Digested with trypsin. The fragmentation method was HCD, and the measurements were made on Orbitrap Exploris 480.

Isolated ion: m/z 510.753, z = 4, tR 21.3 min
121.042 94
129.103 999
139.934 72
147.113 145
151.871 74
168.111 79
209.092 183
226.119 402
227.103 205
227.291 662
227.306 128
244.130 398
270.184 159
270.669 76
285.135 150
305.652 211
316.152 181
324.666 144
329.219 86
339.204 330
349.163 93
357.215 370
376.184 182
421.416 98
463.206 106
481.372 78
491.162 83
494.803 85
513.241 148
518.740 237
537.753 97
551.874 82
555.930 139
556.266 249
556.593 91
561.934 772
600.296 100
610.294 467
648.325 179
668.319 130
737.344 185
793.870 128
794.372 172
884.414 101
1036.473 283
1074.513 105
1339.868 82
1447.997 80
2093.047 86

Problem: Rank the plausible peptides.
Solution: DKLPGGHNGKPEAEPHNDK
How sure: confident

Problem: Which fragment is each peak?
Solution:
147.113  y1
376.184  y3
513.241  y4
610.294  y5
305.652  y5(2+)
1036.473  y9
518.740  y9(2+)
668.319  y12(2+)
793.870  y15(2+)
561.934  y16(3+)
244.130  b2
357.215  b3
129.103  y1-18
226.119  b2-18
227.103  b2-17
339.204  b3-18
329.219  a3
349.163  PHN internal
463.206  PGGHN internal
794.372  y15(2+) iso1